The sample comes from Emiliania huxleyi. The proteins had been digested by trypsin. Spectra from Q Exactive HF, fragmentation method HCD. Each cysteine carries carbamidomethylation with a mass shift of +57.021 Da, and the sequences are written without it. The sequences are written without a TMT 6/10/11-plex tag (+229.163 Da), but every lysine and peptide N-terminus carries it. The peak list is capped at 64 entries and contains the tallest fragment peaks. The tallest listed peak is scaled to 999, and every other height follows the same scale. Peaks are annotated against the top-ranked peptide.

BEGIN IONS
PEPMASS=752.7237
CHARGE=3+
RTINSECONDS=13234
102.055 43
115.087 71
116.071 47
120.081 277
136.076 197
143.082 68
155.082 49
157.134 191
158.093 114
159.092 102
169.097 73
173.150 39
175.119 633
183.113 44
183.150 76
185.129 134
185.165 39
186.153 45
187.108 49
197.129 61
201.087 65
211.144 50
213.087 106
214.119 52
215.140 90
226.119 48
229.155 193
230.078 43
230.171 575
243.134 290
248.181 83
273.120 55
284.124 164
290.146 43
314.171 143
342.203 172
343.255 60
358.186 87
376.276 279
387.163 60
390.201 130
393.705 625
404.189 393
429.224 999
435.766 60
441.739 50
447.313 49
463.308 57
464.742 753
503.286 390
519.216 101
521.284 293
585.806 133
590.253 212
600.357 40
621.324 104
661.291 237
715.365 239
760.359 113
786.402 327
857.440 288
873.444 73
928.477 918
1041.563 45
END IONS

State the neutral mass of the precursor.
2255.149 Da, obtained as 3 × (m/z − 1.00728).

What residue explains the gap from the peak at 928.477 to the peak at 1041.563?
The difference is 113.086, which corresponds to leucine or isoleucine (L/I), residue mass 113.084.

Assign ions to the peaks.
175.119 (y1), 290.146 (y2), 404.189 (y3), 519.216 (y4), 590.253 (y5), 661.291 (y6), 760.359 (y7), 873.444 (y8), 390.201 (b1), 503.286 (b2), 715.365 (b4), 786.402 (b5), 857.440 (b6), 928.477 (b7), 1041.563 (b8), 158.093 (y1-NH3), 273.120 (y2-NH3), 387.163 (y3-NH3), 214.119 (int. AAA), 284.124 (int. PDA), 314.171 (int. AIE), 102.055 (imm. E), 230.171 (tag ion)

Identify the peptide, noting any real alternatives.
1. CLPDAAAIEAAALVAADNDR (confidence 99%)

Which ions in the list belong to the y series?
y1, y2, y3, y4, y5, y6, y7 and y8.

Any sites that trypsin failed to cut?
Count: 0.

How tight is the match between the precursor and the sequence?
The expected m/z is 752.7212, making the error +3.3 ppm.